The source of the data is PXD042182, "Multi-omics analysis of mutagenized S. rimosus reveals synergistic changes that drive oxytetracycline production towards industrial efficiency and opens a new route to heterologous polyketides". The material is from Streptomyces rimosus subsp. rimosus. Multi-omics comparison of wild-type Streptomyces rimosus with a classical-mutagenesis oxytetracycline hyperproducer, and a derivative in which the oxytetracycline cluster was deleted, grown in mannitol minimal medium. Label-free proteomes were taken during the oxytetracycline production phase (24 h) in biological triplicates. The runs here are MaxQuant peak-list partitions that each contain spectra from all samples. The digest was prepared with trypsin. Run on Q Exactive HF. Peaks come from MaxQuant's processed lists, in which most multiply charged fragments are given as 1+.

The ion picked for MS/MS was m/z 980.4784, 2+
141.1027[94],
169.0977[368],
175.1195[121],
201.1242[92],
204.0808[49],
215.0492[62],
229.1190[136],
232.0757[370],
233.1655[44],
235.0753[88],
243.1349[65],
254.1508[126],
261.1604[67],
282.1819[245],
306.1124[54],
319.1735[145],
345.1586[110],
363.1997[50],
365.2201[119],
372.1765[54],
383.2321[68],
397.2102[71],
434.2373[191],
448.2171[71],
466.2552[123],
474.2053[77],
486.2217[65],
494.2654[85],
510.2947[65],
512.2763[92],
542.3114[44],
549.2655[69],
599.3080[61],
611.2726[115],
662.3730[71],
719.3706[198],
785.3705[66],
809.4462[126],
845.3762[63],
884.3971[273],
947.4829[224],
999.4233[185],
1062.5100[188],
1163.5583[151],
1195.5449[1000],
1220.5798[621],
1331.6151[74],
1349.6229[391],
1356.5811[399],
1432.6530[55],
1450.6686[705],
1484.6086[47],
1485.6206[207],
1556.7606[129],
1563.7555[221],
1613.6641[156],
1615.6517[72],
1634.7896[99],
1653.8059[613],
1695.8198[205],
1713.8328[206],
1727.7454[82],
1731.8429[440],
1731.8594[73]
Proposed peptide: VEPALTEGTDVEGLDASTR
Match confidence: high, 99%
Mods: none | Elemental formula: C81H134N22O34 | Intensity explained: 43% | Cleavages seen: 14 of 18 | Organism: Streptomyces rimosus | Measured neutral mass: 1958.942 Da | Order taken from the database: V1-E2, V11-E12, G13-L14, S17-T18
Explained peaks: 175.1195 = y1, 201.1242 = a2, 229.1190 = b2, 282.1819 = int(PAL), 363.1997 = y3, 383.2321 = int(PALT), 397.2102 = b4, 434.2373 = y4, 510.2947 = b5, 512.2763 = int(PALTE), 549.2655 = y5, 719.3706 = y7, 947.4829 = y9, 1062.5100 = y10, 1163.5583 = y11, 1220.5798 = y12, 1331.6151 = y13-H2O, 1349.6229 = y13, 1432.6530 = y14-H2O, 1450.6686 = y14, 1563.7555 = y15, 1634.7896 = y16, 1713.8328 = y17-H2O, 1731.8429 = y17